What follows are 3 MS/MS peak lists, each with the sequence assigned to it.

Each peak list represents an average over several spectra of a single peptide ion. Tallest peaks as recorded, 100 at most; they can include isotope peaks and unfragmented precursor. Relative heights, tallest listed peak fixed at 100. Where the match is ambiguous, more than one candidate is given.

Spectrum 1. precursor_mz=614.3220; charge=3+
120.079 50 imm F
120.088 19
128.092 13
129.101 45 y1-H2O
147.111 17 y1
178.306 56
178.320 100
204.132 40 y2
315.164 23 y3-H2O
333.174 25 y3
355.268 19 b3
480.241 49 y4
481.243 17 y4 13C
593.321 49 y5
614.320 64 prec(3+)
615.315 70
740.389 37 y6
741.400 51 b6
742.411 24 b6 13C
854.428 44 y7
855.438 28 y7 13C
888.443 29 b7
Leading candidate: KLLEQEM(ox)VNFLFEGK [99%]

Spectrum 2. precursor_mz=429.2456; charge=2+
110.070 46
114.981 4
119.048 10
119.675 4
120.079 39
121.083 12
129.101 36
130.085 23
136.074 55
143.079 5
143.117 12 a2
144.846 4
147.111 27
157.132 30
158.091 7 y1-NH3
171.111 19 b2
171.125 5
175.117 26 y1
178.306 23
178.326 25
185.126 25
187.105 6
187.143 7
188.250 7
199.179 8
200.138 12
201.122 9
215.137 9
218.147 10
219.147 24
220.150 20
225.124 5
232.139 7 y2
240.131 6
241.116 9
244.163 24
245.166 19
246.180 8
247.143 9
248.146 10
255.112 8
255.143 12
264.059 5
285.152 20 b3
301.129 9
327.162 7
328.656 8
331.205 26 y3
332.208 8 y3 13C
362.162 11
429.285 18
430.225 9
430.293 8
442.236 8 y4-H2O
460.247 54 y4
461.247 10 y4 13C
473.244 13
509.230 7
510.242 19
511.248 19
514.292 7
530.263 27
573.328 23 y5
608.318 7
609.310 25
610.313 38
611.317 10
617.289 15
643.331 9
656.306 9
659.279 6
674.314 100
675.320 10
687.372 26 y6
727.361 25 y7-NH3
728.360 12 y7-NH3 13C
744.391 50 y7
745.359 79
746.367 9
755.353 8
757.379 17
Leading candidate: LGNIEVGR [99%]

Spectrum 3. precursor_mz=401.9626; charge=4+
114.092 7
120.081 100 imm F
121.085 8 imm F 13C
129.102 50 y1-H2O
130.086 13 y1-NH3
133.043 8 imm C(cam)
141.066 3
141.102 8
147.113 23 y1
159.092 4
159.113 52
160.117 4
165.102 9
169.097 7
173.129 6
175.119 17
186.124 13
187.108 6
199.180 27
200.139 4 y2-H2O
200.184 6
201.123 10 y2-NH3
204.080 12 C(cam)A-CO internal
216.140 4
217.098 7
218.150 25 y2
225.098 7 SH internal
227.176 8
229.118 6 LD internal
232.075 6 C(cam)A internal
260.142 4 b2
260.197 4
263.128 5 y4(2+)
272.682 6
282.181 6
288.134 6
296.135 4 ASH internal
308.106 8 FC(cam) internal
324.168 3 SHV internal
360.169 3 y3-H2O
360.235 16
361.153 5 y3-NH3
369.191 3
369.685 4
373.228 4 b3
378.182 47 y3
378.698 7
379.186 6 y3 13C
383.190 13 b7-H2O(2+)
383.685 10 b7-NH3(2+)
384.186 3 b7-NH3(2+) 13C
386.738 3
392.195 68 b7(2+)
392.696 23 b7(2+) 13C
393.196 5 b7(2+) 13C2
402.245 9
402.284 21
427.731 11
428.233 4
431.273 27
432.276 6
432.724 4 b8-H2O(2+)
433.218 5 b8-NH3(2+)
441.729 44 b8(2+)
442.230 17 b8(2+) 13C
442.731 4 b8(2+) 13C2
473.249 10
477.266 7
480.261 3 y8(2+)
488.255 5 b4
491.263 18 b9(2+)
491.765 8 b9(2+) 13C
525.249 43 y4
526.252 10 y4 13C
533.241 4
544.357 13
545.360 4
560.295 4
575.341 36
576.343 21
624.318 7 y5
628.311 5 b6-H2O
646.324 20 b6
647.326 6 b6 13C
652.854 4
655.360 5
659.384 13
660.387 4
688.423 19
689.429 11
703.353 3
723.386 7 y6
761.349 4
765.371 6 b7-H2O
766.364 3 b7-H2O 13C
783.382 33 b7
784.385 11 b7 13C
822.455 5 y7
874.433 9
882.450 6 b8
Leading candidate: KMLDASHVVVFC(cam)AK [99%]

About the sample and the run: Taxonomy: Escherichia coli. Fragmentation: HCD.